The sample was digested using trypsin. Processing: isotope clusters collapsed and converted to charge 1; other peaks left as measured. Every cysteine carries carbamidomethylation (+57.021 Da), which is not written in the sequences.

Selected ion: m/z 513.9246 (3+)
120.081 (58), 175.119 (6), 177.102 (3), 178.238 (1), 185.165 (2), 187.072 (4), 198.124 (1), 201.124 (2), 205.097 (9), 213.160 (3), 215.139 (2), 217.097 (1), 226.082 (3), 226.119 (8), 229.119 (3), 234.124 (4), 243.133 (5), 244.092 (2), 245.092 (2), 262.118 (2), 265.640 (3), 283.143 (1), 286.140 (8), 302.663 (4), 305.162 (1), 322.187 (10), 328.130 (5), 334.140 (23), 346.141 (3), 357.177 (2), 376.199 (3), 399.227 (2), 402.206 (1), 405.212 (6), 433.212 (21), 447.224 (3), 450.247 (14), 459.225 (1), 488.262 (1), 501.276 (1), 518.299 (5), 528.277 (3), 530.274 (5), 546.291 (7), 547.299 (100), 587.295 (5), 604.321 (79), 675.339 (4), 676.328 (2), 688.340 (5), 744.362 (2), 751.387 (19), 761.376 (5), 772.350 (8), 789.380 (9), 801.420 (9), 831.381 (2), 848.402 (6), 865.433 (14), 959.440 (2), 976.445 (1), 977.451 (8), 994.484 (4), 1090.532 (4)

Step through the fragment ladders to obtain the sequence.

The 3+ precursor at m/z 513.9246 corresponds to a neutral mass of 1538.752 Da.

y fragments, read from the C-terminus, starting with one water and one proton (19.018):
y1 175.119: +156.101 = R
y2 322.187: +147.068 = F
y3 450.247: +128.060 = Q
y4 547.299: +97.052 = P
y5 604.321: +57.022 = G
y6 751.387: +147.066 = F
y7 865.433: +114.046 = N
y8 994.484: +129.051 = E
Step from the last y ion to MH+: 545.28 = a gap, not read here

b ions in order from the N-terminus, measured from a proton (1.007):
b2 205.097: +204.090 = possibly F + G (order not shown)
b3 334.140: +129.043 = E
b4 433.212: +99.072 = V
b5 546.291: +113.079 = L/I
b6 675.339: +129.048 = E
b7 789.380: +114.041 = N
b ion 1090.532: +301.152 = a gap, not read here
Step from the last b ion to MH+ less water: 431.22 = a gap, not read here

These singly charged ions give only part of the sequence: [gap 204.090]EVLENFGPQFR. L = Leu or Ile.

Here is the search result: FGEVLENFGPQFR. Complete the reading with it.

Gap 204.090 -> FG (204.090)
Calculated mass 1538.752 Da; observed 1538.752 Da.

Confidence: 0.99
Identified fragments: y4 (547.299); y5 (604.321); immonium F (120.081); b3 (334.140); b4 (433.212); y6 (751.387); y7 (865.433); y3 (450.247); y2 (322.187); b2 (205.097); b7 (789.380); y8-NH3 (977.451); internal GEV (286.140); internal PQ (226.119); b7-NH3 (772.350); b5 (546.291); a4 (405.212); y7-NH3 (848.402); y1 (175.119); y5-NH3 (587.295); y12-NH3²⁺ (688.340); a5 (518.299); y4-NH3 (530.274); internal LE (243.133); internal GE (187.072); b10 (1090.532); y8 (994.484); b6 (675.339); internal NF-CO (234.124); y5²⁺ (302.663); b5-H2O (528.277); a2 (177.102); internal EV (229.119); internal VL (213.160); internal EN-H2O (226.082); y4-NH3²⁺ (265.640); y6²⁺ (376.199); internal GEVL (399.227); internal LE-CO (215.139); internal EV-CO (201.124); internal VL-CO (185.165); internal NF (262.118); internal LEN (357.177); internal EN (244.092); internal GPQ (283.143); internal PQ-CO (198.124); b9-NH3 (976.445); y2-NH3 (305.162)